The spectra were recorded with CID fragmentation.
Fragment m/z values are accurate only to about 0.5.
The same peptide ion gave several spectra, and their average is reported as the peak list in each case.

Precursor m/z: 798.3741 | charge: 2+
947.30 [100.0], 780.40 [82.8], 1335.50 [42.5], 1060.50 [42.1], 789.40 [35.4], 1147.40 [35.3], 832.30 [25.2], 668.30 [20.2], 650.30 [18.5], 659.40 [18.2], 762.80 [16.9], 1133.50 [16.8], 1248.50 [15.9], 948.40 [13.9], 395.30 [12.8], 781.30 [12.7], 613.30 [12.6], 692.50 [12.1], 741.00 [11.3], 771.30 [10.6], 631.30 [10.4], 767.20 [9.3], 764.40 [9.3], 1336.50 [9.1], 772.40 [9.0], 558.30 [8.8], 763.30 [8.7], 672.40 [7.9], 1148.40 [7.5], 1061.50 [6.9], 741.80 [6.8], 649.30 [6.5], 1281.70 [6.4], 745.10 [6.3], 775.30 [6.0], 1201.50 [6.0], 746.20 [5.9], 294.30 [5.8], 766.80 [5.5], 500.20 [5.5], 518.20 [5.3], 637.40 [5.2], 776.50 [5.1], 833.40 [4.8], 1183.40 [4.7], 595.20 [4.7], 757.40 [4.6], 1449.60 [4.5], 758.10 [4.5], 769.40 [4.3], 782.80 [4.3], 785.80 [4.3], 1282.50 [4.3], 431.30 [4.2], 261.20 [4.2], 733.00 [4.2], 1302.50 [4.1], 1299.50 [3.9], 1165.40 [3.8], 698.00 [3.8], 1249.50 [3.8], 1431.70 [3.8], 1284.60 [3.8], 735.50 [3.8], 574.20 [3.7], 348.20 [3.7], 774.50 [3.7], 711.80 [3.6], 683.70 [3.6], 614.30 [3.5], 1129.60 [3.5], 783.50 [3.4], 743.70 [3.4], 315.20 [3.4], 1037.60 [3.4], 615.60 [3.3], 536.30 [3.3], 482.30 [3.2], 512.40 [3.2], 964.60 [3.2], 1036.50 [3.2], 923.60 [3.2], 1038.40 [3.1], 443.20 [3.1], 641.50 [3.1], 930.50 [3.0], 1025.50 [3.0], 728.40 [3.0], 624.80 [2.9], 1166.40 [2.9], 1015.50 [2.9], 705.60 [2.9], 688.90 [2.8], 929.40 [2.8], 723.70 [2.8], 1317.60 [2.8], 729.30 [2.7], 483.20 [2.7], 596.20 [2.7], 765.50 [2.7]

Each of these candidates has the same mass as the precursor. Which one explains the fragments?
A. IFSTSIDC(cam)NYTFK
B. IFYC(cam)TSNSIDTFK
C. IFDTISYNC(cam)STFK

Best fit: A
The counts of b and y ions that match are 23 for A, 10 for B and 10 for C.

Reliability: secure
Marked peaks:
395.30: y3
558.30: y4
672.40: y5
832.30: y6
947.30: y7
1060.50: y8
1147.40: y9
574.20: y9^2+
1248.50: y10
1335.50: y11
668.30: y11^2+
261.20: b2
348.20: b3
536.30: b5
649.30: b6
764.40: b7
1201.50: b10
1302.50: b11
1449.60: b12
929.40: y7-H2O
1317.60: y11-H2O
659.40: y11-H2O^2+
518.20: b5-H2O
631.30: b6-H2O
1183.40: b10-H2O
1284.60: b11-H2O
789.40: p-H2O^2+
765.50: b7 M+1
833.40: y6 M+1
948.40: y7 M+1
1061.50: y8 M+1
1148.40: y9 M+1
1249.50: y10 M+1
1336.50: y11 M+1